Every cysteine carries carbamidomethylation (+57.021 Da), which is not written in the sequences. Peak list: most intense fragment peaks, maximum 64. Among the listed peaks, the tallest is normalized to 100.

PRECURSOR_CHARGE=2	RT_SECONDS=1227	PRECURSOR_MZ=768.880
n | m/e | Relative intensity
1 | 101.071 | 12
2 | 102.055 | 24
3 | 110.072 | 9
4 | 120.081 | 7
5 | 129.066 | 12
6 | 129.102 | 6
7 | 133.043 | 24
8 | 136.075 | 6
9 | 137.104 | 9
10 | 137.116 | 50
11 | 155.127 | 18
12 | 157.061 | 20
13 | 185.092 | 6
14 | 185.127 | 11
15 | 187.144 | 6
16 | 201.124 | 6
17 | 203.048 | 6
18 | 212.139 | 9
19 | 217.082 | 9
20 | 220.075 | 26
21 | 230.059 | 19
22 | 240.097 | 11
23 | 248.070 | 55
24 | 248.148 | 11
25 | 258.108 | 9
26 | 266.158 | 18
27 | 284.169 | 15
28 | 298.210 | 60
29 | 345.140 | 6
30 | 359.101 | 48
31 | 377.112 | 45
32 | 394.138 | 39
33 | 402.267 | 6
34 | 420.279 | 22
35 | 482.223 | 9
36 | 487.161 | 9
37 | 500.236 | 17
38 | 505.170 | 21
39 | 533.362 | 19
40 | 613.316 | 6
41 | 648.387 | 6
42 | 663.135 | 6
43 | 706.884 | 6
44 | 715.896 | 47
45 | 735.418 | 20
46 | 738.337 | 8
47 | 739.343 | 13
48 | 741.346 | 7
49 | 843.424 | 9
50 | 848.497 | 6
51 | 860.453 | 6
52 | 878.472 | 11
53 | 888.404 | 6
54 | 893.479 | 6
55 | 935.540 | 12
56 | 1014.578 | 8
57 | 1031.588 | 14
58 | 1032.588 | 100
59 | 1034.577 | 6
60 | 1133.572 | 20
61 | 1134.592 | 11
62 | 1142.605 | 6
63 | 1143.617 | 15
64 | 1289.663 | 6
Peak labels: 155.127 y(1) +K[+8.0142] | 284.169 y(2) +E | 420.279 y(3) +K[+8.0142] | 533.362 y(4) +I | 648.387 y(5) +D | 735.418 y(6) +S | 848.497 y(7) +I | 935.540 y(8) +S | 1032.588 y(9) +P | 248.070 b(2) +CS | 377.112 b(3) +E | 505.170 b(4) +Q | 137.116 y(1)-H2O | 266.158 y(2)-H2O | 402.267 y(3)-H2O | 1014.578 y(9)-H2O | 1143.617 y(10)-NH3 | 230.059 b(2)-H2O | 359.101 b(3)-H2O | 487.161 b(4)-H2O | 133.043 a(1) | 220.075 a(2) | 185.092 int. PS | 201.124 int. SI | 217.082 int. SE | 240.097 int. EQ-H2O | 258.108 int. EQ | 345.140 int. SEQ | 500.236 int. PSISD | 613.316 int. PSISDI | 101.071 imm Q | 102.055 imm E
First choice: CSEQPSISDIK[+8.0142]EK[+8.0142], high, 99%
PTMs: a heavy SILAC label on K11 and a heavy SILAC label on K13; Formula: C50[13C]12H105N13[15N]4O25S; Explained intensity: 62%; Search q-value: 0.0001; Taxon: Homo sapiens

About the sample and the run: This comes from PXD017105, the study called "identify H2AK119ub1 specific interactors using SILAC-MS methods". Organism(s): Homo sapiens. Sample conditions: strain: HEK293T; material: nuclear extract pull-down; extract: mononucleosome pull-down, in-gel digest; bait: H2AK119ub1 mononucleosome and unmodified H2A mononucleosome mixed. Protease used: trypsin. MS/MS on Q Exactive, fragmentation by HCD.